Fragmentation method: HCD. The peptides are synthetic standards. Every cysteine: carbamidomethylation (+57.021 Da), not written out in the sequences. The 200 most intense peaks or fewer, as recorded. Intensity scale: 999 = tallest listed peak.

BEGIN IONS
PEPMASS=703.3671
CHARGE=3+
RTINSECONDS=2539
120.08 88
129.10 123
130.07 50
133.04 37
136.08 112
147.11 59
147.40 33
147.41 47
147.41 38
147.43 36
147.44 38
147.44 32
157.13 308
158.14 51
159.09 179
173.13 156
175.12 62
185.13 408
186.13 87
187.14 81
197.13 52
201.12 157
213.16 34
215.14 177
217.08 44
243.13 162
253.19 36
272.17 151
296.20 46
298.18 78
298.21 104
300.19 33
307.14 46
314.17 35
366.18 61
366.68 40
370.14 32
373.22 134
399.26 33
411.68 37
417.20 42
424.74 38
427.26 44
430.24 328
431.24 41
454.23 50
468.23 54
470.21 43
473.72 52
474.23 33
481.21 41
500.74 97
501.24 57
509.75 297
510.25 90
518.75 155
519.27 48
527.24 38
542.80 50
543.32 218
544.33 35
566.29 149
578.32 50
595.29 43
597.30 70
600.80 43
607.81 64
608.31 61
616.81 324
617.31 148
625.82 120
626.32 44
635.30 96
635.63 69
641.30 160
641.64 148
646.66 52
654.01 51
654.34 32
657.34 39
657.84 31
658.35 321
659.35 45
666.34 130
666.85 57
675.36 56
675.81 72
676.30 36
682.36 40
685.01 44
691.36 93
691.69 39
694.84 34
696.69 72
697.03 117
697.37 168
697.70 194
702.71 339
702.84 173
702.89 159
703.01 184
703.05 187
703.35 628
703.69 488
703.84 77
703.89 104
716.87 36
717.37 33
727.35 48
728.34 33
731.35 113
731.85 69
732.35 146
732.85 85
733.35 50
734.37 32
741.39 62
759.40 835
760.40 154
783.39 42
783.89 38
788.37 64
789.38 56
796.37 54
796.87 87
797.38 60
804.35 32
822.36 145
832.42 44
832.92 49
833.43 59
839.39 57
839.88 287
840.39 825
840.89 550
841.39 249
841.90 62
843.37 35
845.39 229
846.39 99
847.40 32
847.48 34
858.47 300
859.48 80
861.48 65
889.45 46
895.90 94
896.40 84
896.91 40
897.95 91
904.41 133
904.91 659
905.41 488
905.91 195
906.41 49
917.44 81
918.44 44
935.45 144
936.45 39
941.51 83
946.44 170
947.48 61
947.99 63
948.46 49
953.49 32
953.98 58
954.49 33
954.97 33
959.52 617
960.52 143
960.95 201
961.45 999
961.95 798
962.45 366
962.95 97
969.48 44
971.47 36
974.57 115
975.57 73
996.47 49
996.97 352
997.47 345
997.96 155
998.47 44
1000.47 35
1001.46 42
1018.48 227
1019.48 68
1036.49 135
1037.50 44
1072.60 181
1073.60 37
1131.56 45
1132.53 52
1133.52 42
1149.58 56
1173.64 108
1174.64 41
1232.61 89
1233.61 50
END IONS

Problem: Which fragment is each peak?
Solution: 759.40 (y7) | 959.52 (y9) | 430.24 (y4) | 616.81 (b11-H2O²⁺) | 658.35 (y6) | 858.47 (y8) | 509.75 (b9-H2O²⁺) | 1018.48 (b9-H2O) | 543.32 (y5) | 697.70 (parent-H2O³⁺ isotope) | 1072.60 (y10) | 215.14 (internal-IT) | 697.37 (parent-H2O³⁺) | 201.12 (internal-TV) | 173.13 (internal-TV-CO) | 518.75 (b9²⁺) | 760.40 (y7 isotope) | 272.17 (y2) | 566.29 (b10-H2O²⁺) | 617.31 (b11-H2O²⁺ isotope) | 822.36 (b7) | 935.45 (b8) | 960.52 (y9 isotope) | 1036.49 (b9) | 373.22 (y3) | 666.34 (b12-H2O²⁺) | 625.82 (b11²⁺) | 136.08 (imm. Y) | 1173.64 (y11) | 510.25 (b9-H2O²⁺ isotope) | 1232.61 (b11-H2O) | 941.51 (y9-H2O) | 917.44 (b8-H2O) | 187.14 (internal-IT-CO) | 1019.48 (b9-H2O isotope) | 175.12 (y1) | 741.39 (y7-H2O) | 666.85 (b12-H2O²⁺ isotope) | 1149.58 (b10) | 468.23 (b8²⁺) | 197.13 (internal-IT-H2O) | 578.32 (y11-H2O²⁺) | 1233.61 (b11-H2O isotope) | 1131.56 (b10-H2O) | 659.35 (y6 isotope) | 217.08 (b2) | 626.32 (b11²⁺ isotope) | 1037.50 (b9 isotope) | 783.39 (b14²⁺) | 417.20 (internal-TVTD) | 431.24 (y4 isotope) | 1174.64 (y11 isotope) | 936.45 (b8 isotope) | 783.89 (b14²⁺ isotope) | 527.24 (b5-H2O) | 411.68 (b7²⁺) | 1073.60 (y10 isotope) | 716.87 (b13-H2O²⁺) | 544.33 (y5 isotope) | 717.37 (b13-H2O²⁺ isotope) | 804.35 (b7-H2O)

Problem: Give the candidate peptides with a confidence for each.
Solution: ESKAEYNITITVTDLGTPR (prob. 0.99)

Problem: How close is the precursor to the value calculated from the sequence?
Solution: The deviation from the calculated m/z of 703.3672 is -0.1 ppm.